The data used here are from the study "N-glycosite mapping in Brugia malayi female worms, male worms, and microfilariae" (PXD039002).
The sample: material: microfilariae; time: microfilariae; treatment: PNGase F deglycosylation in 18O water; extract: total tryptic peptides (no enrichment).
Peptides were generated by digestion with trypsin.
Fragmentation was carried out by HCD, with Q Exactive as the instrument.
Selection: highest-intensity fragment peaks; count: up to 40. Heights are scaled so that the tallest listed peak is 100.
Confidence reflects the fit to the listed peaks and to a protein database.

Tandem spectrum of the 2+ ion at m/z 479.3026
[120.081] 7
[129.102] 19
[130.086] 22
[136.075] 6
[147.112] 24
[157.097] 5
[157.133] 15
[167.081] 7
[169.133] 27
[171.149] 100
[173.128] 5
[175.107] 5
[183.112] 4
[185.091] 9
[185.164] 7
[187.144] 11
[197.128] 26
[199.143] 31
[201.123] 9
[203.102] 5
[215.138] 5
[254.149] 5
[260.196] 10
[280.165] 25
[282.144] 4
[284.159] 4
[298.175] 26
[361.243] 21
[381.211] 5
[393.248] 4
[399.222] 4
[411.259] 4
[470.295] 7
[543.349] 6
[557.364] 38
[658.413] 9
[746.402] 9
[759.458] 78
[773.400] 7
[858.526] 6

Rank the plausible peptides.
VVTTPVTLK - firm

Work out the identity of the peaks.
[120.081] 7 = none
[129.102] 19 = y1-H2O
[130.086] 22 = y1-NH3
[136.075] 6 = none
[147.112] 24 = y1
[157.097] 5 = none
[157.133] 15 = none
[167.081] 7 = none
[169.133] 27 = int(PV-CO)
[171.149] 100 = a2
[173.128] 5 = int(VT-CO)
[175.107] 5 = int(TT-CO)
[183.112] 4 = int(VT-H2O)
[185.091] 9 = int(TT-H2O)
[185.164] 7 = none
[187.144] 11 = int(TL-CO)
[197.128] 26 = int(PV)
[199.143] 31 = b2
[201.123] 9 = int(VT)
[203.102] 5 = int(TT)
[215.138] 5 = int(TL)
[254.149] 5 = none
[260.196] 10 = y2
[280.165] 25 = int(TPV-H2O)
[282.144] 4 = none
[284.159] 4 = none
[298.175] 26 = int(TPV)
[361.243] 21 = y3
[381.211] 5 = none
[393.248] 4 = none
[399.222] 4 = int(VTTP)
[411.259] 4 = int(PVTL)
[470.295] 7 = p-H2O++
[543.349] 6 = none
[557.364] 38 = y5
[658.413] 9 = y6
[746.402] 9 = none
[759.458] 78 = y7
[773.400] 7 = none
[858.526] 6 = y8

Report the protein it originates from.
Cleavage and polyadenylation specificity factor subunit 5 (BMBAC01L03.02, Q8I712), residues 18 to 26; the same sequence is also encoded elsewhere (other genes: 1).

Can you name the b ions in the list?
b2.

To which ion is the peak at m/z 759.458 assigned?
The peak at m/z 759.458 belongs to y7, i.e. the last 7 residues (TTPVTLK), charge 1+.

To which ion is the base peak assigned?
The ion observed at m/z 171.149 is a2. It represents the first 2 residues (VV), charge 1+, minus CO.